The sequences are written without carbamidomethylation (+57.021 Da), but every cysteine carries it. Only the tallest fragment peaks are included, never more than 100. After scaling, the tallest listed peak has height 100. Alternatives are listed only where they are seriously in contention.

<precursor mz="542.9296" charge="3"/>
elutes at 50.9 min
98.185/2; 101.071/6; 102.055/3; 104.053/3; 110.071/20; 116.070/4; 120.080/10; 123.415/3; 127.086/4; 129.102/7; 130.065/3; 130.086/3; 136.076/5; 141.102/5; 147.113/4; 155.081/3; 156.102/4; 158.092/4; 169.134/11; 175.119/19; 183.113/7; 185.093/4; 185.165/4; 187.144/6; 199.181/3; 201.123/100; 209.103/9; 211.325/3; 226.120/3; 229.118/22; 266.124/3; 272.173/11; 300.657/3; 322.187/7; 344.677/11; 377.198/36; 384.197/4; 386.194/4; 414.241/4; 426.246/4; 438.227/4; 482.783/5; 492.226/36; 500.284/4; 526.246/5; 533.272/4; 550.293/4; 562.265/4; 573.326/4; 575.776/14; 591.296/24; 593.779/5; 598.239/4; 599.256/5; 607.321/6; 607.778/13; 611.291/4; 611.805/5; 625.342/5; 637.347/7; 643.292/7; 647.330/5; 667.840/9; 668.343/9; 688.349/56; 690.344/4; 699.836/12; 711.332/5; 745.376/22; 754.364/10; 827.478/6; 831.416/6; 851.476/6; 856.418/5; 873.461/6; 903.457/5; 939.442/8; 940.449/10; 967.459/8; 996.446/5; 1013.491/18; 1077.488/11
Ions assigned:
- y1, 175.119
- y3, 377.198
- y4, 492.226
- y5, 591.296
- y6, 688.349
- y6²⁺, 344.677
- y7, 745.376
- y10, 1077.488
- y11²⁺, 607.778
- y12²⁺, 643.292
- y13²⁺, 699.836
- b2, 229.118
- b5, 550.293
- b6, 607.321
- b7, 754.364
- b9, 939.442
- y1-NH3, 158.092
- y10-CH4SO, 1013.491
- y11-CH4SO²⁺, 575.776
- y11-NH3²⁺, 599.256
- y13-CH4SO²⁺, 667.840
- a2, 201.123
- int. GP-CO, 127.086
- int. GP, 155.081
- int. AH, 209.103
- int. AHG, 266.124
- int. LAH, 322.187
- immonium Q, 101.071
- immonium M, 104.053
- immonium H, 110.071
- y13-CH4SO²⁺ M+1, 668.343
- b9 M+1, 940.449
Top candidate: DLLAHGM(ox)QGPVDAMR (almost certain)
Molecular formula: C67H111N21O22S2; Monoisotopic mass: 1625.7654 Da; Backbone bonds with an ion: 12 of 14; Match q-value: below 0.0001; Protein match: Carrier superfamily protein (TGME49_208560, S8FC35); Location: 498-512; Organism: Toxoplasma gondii; Order taken from the database: D1-L2, A13-M14

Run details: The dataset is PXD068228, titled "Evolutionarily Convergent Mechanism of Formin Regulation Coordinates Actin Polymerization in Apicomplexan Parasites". organism=Toxoplasma gondii ME49. Experimental condition: strain: ME49; extract: in-gel tryptic digest. Cleaved with trypsin. Run on Orbitrap Eclipse.